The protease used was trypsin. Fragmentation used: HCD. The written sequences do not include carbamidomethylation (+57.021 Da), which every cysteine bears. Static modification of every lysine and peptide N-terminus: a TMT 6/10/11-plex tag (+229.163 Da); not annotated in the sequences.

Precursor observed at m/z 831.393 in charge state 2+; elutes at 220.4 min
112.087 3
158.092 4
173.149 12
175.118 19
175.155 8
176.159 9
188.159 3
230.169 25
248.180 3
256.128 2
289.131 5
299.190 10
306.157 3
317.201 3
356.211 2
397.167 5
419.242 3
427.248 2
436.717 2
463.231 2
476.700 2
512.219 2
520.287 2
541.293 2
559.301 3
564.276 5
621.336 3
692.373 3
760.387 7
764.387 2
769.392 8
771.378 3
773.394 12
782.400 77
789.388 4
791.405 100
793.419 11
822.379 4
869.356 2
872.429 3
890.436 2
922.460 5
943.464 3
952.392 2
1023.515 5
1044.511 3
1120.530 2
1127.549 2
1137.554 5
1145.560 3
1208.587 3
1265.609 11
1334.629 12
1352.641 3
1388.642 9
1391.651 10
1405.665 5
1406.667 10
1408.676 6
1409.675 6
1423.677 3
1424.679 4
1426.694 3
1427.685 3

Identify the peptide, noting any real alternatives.
S[+79.9663]GANTETATTLMR
Confidence: 99%

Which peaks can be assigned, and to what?
- parent-98^2, 782.400
- tag ion, 230.169
- y1, 175.118
- y12, 1265.609
- y7, 793.419
- y2-17, 289.131
- y8, 922.460
- y9, 1023.515
- y10, 1137.554
- b1, 397.167
- y1-17, 158.092
- parent-18^2, 822.379
- y6, 692.373
- b8-98, 943.464
- b10-98, 1145.560
- b6-98, 771.378
- y2, 306.157
- y3, 419.242
- y11, 1208.587
- y5, 621.336
- b7-98, 872.429
- R-17 immonium, 112.087
- b9-98, 1044.511
- b4-98, 541.293
- b2-98, 356.211
- b6, 869.356
- y10-17, 1120.530
- b7-18, 952.392
- b3-98, 427.248
- y4, 520.287

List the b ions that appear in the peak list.
b1 and b6.

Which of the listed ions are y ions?
y1, y2, y3, y4, y5, y6, y7, y8, y9, y10, y11 and y12.